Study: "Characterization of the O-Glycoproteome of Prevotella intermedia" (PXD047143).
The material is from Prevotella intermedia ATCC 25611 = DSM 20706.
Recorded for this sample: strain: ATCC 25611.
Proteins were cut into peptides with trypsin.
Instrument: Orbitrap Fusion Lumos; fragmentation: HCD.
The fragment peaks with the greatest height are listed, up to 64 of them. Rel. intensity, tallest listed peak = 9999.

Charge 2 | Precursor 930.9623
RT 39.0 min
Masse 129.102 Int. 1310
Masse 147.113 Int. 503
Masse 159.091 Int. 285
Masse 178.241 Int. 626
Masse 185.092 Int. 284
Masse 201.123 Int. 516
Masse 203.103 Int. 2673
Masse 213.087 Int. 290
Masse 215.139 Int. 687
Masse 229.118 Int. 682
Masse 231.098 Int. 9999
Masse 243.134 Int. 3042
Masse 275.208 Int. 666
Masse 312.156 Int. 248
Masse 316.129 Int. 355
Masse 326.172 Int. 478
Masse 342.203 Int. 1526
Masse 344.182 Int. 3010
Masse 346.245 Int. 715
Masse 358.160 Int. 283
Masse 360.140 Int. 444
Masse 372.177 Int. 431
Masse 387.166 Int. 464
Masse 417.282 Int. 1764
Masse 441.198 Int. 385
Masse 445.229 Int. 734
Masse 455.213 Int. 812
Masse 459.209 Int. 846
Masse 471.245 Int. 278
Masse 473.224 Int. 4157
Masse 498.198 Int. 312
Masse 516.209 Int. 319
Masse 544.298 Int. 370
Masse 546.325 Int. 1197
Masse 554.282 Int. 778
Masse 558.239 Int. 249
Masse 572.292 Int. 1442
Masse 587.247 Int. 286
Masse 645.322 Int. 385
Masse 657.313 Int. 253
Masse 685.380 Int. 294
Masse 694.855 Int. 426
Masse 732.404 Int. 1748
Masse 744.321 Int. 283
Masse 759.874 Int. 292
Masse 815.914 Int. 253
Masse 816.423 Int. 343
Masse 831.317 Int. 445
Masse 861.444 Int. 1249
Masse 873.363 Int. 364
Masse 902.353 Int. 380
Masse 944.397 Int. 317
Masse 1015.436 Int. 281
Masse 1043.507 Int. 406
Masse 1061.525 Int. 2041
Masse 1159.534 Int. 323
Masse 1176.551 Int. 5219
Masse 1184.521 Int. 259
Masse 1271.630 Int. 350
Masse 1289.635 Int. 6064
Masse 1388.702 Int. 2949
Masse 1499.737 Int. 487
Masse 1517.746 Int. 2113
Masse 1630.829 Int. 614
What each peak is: 147.113: y1, 275.208: y2, 346.245: y3, 417.282: y4, 546.325: y5, 732.404: y6, 861.444: y7, 1061.525: y9, 1176.551: y10, 1289.635: y11, 645.322: y11^2, 1388.702: y12, 694.855: y12^2, 1517.746: y13, 1630.829: y14, 815.914: y14^2, 231.098: b2, 344.182: b3, 473.224: b4, 572.292: b5, 685.380: b6, 129.102: y1-18, 1043.507: y9-18, 1159.534: y10-17, 1271.630: y11-18, 1499.737: y13-18, 213.087: b2-18, 326.172: b3-18, 455.213: b4-18, 554.282: b5-18, 203.103: a2, 445.229: a4, 544.298: a5, 201.123: int. EV-28, 215.139: int. EI-28, 229.118: int. EV, 243.134: int. EI, 316.129: int. EW, 342.203: int. IEV, 358.160: int. LDE, 372.177: int. EIE, 387.166: int. AEW, 471.245: int. EIEV, 516.209: int. EAEW, 159.091: imm W, 816.423: y14^2 13C
Best candidate: TEIEVLDEAEWEAAKK (0.99)
Modified residues: none; Molecular formula: C82H129N19O30; Calculated mass: 1859.9153 Da; Explained intensity: 91%; Cleavages seen: 13 of 15; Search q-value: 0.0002; Precursor neutral mass: 1859.910 Da; Order not fixed by the main ion series: T1-E2, E8-A9